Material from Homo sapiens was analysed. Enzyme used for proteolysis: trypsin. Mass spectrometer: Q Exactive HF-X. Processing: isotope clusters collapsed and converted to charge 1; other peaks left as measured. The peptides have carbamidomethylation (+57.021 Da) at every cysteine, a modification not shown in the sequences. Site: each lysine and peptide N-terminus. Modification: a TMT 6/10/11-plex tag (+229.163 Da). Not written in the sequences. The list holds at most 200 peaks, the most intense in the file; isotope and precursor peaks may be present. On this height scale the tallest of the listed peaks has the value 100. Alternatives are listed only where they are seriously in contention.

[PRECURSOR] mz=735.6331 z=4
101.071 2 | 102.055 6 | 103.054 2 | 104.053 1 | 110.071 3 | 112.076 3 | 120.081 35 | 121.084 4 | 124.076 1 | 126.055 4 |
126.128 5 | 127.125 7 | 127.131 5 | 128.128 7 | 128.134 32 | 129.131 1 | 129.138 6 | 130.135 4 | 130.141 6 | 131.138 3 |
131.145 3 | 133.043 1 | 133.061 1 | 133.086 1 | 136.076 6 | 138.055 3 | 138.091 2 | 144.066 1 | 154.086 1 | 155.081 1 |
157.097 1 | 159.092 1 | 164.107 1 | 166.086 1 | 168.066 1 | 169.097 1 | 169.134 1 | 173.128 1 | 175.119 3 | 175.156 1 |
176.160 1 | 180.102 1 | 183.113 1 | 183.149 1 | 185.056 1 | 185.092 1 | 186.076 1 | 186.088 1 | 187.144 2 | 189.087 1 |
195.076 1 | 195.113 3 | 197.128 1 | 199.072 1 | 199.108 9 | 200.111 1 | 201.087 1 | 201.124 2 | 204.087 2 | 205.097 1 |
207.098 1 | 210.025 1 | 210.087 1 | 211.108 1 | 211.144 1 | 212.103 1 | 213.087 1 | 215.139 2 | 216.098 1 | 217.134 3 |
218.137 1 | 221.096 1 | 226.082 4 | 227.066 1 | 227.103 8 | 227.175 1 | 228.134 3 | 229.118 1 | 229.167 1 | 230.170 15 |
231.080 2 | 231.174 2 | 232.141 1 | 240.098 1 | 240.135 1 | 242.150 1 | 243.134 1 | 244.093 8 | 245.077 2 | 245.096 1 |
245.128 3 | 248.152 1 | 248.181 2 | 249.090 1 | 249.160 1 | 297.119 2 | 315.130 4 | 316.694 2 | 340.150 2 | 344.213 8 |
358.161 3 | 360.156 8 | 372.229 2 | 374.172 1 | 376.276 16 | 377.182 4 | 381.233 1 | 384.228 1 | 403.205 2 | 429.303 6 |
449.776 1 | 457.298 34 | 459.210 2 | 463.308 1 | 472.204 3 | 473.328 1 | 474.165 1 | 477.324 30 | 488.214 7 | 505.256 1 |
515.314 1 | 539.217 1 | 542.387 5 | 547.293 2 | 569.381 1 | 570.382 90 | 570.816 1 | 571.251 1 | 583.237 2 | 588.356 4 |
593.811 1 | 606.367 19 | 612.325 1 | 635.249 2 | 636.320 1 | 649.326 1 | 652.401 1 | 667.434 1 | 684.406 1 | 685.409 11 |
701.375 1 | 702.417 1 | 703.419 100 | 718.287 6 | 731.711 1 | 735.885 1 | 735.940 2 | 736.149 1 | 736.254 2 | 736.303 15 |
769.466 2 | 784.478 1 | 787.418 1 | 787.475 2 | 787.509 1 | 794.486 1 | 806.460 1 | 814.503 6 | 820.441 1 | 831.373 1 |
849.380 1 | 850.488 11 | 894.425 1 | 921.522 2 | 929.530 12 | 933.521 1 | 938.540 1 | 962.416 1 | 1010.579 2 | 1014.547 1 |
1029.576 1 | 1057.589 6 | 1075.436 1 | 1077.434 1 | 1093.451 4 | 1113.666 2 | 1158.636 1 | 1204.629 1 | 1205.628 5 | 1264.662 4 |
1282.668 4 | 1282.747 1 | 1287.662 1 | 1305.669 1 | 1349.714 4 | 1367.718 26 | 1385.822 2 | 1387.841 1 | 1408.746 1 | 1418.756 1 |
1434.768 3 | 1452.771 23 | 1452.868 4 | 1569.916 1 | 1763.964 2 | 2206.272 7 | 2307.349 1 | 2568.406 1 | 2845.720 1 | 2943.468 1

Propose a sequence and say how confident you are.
{"NLIPFDQM[Oxidation]TIEDLNEAFPETK": "99%"}

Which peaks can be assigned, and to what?
ion	m/z
y4	703.419
b3	570.382
imm F	120.081
b2	457.298
reporter ion	128.134
y2	477.324
y3	606.367
y1	376.276
cleaved tag	230.170
b6	929.530
y5	850.488
y4-H2O	685.409
internal PE-CO	199.108
internal DQ	244.093
internal PFD	360.156
b1	344.213
internal PE	227.103
reporter ion	127.125
reporter ion	128.128
internal PFDQ	488.214
b7	1057.589
reporter ion	129.138
b5	814.503
a2	429.303
reporter ion	130.141
imm E	102.055
reporter ion	126.128
a3	542.387
reporter ion	127.131
reporter ion	130.135
internal NEA	315.130
imm F iso1	121.084
y3-H2O	588.356
internal PF	245.128
reporter ion	131.145
internal EDLN	472.204
reporter ion	131.138
internal PF-CO	217.134
internal LN	228.134
internal IED	358.161
internal ED	245.077
internal TI-CO	187.144
internal TI	215.139
internal PFDQM[Oxidation]	635.249
y6	921.522
imm Q	101.071
internal DL-CO	201.124
internal NEA-H2O	297.119
internal M[Oxidation]T-H2O	231.080
internal IED-H2O	340.150
internal TIED	459.210
cleaved tag iso1	231.174
internal M[Oxidation]T	249.090
internal IE	243.134
internal DL	229.118
b9	1305.669
internal FPE	374.172
internal DQ iso1	245.096
reporter ion	129.131
b8	1204.629
internal ED-H2O	227.066
internal DQ-CO	216.098
b4	667.434
b10	1418.756
internal IP-CO	183.149
imm M	104.053
internal TI-H2O	197.128
internal EA	201.087
internal IP	211.144
internal PE-CO iso1	200.111
internal M[Oxidation]T-CO	221.096
internal PF-CO iso1	218.137
b9-H2O	1287.662
internal LI	227.175

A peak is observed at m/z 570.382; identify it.
m/z 570.382 = b3; the first 3 residues (NLI), charge 1+.

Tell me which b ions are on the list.
b1, b2, b3, b4, b5, b6, b7, b8, b9 and b10.